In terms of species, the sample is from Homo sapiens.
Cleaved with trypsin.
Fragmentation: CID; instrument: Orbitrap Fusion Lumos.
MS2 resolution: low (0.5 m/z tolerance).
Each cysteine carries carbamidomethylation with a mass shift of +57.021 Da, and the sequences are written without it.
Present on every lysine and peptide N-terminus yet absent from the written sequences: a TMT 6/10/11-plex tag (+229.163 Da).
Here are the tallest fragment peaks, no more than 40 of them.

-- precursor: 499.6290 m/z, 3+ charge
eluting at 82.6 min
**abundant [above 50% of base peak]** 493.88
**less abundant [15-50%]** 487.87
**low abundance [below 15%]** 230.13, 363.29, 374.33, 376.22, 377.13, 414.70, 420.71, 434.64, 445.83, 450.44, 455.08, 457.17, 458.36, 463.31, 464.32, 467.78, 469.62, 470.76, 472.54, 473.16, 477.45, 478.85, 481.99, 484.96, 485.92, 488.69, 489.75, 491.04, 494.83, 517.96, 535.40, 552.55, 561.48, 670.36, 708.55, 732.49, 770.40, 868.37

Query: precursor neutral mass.
Multiplying (m/z − 1.00728) by 3 gives a neutral mass of 1495.865 Da.

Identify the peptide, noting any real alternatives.
FIEIGSGTSK (95%)

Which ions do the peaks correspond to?
376.22  y1
463.31  y2
493.88  parent-H2O³⁺
517.96  b8²⁺

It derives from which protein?
RISC-loading complex subunit TARBP2 (TARBP2, Q15633), residues 201 to 210.

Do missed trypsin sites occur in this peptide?
No missed sites.

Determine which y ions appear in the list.
y1 and y2.